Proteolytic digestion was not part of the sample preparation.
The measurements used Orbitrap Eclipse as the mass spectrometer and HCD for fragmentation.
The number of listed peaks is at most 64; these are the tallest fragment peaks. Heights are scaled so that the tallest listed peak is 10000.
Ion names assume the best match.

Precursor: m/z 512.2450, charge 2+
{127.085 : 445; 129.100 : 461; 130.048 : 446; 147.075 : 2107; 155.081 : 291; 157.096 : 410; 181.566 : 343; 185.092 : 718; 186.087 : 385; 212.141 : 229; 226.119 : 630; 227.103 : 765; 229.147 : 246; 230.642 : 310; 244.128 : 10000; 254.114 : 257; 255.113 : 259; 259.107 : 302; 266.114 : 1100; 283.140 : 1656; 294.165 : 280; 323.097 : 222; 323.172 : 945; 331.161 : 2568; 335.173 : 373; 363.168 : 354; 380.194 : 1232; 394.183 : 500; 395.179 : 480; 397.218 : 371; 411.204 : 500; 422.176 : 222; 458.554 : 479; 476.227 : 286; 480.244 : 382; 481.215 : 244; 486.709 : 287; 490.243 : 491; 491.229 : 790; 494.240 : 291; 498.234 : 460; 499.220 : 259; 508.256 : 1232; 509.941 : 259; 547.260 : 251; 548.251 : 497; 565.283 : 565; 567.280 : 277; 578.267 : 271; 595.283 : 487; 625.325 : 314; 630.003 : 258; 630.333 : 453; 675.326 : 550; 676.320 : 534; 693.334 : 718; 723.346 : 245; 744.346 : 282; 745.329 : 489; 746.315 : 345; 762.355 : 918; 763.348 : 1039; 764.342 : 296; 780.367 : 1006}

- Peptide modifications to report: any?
  Negative.

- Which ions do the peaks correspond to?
  130.048,y1-NH3
147.075,y1
155.081,internal-GP
157.096,internal-SP-CO
185.092,internal-SP
186.087,b2
226.119,y2-H2O
227.103,y2-NH3
244.128,y2
266.114,b3-NH3
283.140,b3
323.172,internal-PPQ
331.161,y3
363.168,b4-NH3
380.194,b4
490.243,b5-H2O
491.229,b5-NH3
498.234,y5-H2O
499.220,y5-NH3
508.256,b5
547.260,b6-H2O
548.251,b6-NH3
565.283,b6
595.283,internal-PPQGQS
675.326,b7-H2O
693.334,b7
723.346,y7-H2O
762.355,b8-H2O
763.348,b8-NH3
780.367,b8

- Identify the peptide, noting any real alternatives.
    QGPPQGQSPQ (high)

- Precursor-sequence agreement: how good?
  Error in ppm: -2.6 (calculated m/z 512.2463).

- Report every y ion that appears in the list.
  y1, y2 and y3.

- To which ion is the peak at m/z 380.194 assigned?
  The peak at m/z 380.194 is assigned to b4, which represents the first 4 residues (QGPP), charge 1+.